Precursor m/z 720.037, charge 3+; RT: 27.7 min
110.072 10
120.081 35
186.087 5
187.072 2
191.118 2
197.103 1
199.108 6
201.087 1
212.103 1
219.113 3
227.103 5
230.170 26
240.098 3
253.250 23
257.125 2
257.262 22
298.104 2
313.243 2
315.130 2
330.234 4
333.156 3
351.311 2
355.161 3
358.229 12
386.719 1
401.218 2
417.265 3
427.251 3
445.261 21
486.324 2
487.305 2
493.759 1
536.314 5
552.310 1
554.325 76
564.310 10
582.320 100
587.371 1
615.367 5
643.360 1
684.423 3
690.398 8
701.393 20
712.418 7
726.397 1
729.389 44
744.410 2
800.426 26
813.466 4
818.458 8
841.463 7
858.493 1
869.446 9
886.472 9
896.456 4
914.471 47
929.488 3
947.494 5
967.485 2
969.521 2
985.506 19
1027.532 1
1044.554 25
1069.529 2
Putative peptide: [+229.1629]-QSHFANAEPEQK[+229.1629]EQG
Match confidence: very high, 99%
Molecular formula: C87[13C]8H146N24[15N]2O31; Share of listed intensity explained: 86%; Bonds covered: 11 of 14; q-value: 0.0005; Taxon: Pisum sativum; Neutral mass: 2157.089 Da; Termini: one end was not made by the enzyme
Marked peaks:
110.072 → immonium H
120.081 → immonium F
186.087 → y2-H2O
187.072 → y2-NH3
191.118 → internal-FA-CO
199.108 → internal-EP-CO
201.087 → internal-AE
219.113 → internal-FA
227.103 → internal-EP
230.170 → whole tag
257.125 → internal-ANA
315.130 → y3-H2O
330.234 → a1
333.156 → internal-FAN
355.161 → internal-PEQ
358.229 → b1
401.218 → y5-NH3(2+)
417.265 → a2
427.251 → b2-H2O
445.261 → b2
486.324 → internal-QK[+229.1629]
487.305 → internal-K[+229.1629]E
554.325 → a3
564.310 → b3-H2O
582.320 → b3
615.367 → internal-EQK[+229.1629]
690.398 → y4
701.393 → a4
712.418 → internal-PEQK[+229.1629]
729.389 → b4
744.410 → internal-EQK[+229.1629]E
800.426 → b5
818.458 → y5
841.463 → internal-PEQK[+229.1629]E
886.472 → a6
896.456 → b6-H2O
914.471 → b6
929.488 → y6-H2O
947.494 → y6
969.521 → internal-PEQK[+229.1629]EQ
985.506 → b7
1027.532 → y7-NH3
1044.554 → y7

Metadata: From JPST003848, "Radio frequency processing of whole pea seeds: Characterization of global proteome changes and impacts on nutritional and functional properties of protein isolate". The sample was obtained from Lathyrus oleraceus subsp. oleraceus. Conditions of this sample: material: seed protein isolate. Digestion: trypsin. The peptides were measured on Q Exactive.